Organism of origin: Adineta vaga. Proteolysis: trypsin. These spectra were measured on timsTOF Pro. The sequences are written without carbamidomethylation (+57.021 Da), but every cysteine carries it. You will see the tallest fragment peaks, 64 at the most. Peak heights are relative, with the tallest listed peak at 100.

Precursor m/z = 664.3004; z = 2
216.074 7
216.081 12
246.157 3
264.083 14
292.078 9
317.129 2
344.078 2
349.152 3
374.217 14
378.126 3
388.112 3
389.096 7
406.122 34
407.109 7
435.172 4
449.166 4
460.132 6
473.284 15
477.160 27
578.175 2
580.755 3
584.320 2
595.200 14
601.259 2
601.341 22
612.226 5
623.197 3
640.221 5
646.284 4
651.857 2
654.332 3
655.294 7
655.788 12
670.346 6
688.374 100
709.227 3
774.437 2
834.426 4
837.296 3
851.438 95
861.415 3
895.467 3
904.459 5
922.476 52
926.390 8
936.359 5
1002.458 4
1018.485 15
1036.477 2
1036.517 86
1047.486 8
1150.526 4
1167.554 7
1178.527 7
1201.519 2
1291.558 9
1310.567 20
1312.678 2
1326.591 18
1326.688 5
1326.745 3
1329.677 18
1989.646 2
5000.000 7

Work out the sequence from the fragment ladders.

Precursor m/z = 664.3004, charge = 2+, neutral mass = 1326.586 Da.

We read the y series from the C-terminus, starting from water plus a proton (19.018):
y2 246.157: +227.139 = a gap that fits A + R, or L/I + N, or Q + V (order open)
y3 374.217: +128.060 = Q
y4 473.284: +99.067 = V
y5 601.341: +128.057 = Q
y6 688.374: +87.033 = S
y7 851.438: +163.064 = Y
y8 922.476: +71.038 = A
y9 1036.517: +114.041 = N
y10 1167.554: +131.037 = M
Last y ion to MH+: 160.04 = C(+57.02)

The b series is read from the N-terminus and starts from a proton (1.007):
b2 292.078: +291.071 = a gap that fits C(+57.02) + M (order open)
b3 406.122: +114.044 = N
b4 477.160: +71.038 = A
b5 640.221: +163.061 = Y

Result: CMNAYSQVQ(227.139 Da), incomplete where a mass is shown.

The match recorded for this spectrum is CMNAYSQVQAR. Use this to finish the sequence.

AR weighs 227.138, for the gap of 227.139.
Calculated mass 1326.581 Da; observed 1326.586 Da.

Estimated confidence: confident, 99%
Labelled peaks: 246.157 is y2 | 374.217 is y3 | 473.284 is y4 | 601.341 is y5 | 688.374 is y6 | 851.438 is y7 | 922.476 is y8 | 1036.517 is y9 | 1167.554 is y10 | 292.078 is b2 | 406.122 is b3 | 477.160 is b4 | 640.221 is b5 | 584.320 is y5-NH3 | 904.459 is y8-H2O | 1150.526 is y10-NH3 | 388.112 is b3-H2O | 389.096 is b3-NH3 | 460.132 is b4-NH3 | 623.197 is b5-NH3 | 837.296 is b7-H2O | 264.083 is a2 | 378.126 is a3 | 449.166 is a4 | 612.226 is a5 | 655.294 is p-H2O^2 | 655.788 is p-NH3^2 | 317.129 is internal MNA | 349.152 is internal NAY